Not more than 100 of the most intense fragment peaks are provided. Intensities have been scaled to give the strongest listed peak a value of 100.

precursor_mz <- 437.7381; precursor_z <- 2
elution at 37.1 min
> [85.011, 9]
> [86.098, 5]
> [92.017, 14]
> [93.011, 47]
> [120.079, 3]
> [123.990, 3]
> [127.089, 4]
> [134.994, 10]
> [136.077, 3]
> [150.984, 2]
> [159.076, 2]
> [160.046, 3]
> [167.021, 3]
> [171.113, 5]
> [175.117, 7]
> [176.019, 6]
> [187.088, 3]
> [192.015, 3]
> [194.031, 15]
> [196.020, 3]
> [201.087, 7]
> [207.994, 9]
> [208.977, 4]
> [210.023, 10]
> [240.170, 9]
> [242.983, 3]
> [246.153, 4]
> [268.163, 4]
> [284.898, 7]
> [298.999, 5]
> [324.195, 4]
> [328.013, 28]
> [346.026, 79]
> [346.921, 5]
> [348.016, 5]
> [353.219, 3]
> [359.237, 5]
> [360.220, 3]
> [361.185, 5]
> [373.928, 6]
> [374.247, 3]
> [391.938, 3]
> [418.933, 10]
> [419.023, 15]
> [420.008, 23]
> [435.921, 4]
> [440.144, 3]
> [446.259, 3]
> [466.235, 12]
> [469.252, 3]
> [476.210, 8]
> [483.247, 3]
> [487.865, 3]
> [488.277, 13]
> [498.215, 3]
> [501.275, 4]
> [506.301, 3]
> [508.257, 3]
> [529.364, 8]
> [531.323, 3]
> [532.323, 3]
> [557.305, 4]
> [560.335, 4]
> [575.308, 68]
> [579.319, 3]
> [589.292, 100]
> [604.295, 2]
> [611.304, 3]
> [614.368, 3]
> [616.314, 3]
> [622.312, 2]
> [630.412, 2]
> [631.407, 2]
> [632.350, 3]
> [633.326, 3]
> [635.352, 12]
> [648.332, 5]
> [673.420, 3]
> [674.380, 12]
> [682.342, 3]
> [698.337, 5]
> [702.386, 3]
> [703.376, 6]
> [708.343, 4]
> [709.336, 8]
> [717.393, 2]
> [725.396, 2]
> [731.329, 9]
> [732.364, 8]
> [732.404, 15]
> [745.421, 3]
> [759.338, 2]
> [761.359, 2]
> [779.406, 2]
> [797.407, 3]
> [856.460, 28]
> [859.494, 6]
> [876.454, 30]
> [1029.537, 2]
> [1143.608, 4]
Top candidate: EAVSELAR
Match confidence: fairly confident
Alternative assignments: nothing close
Chemical formula: C36H63N11O14
Share of listed intensity explained: 16%
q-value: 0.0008
Observed mass: 873.462 Da
Order not fixed by the main ion series: none
Matched peaks: 86.098 = immonium L/I | 175.117 = y1+ | 201.087 = b2+ | 246.153 = y2+ | 359.237 = y3+ | 488.277 = y4+ | 498.215 = b5-H2O+ | 557.305 = y5-H2O+ | 575.308 = y5+ | 611.304 = b6-H2O+ | 674.380 = y6+ | 682.342 = b7-H2O+ | 745.421 = y7+

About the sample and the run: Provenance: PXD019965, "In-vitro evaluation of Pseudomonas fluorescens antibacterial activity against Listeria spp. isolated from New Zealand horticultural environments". Sample from Pseudomonas fluorescens. The protein sample was treated with trypsin for digestion. The peptides were measured on TripleTOF 6600.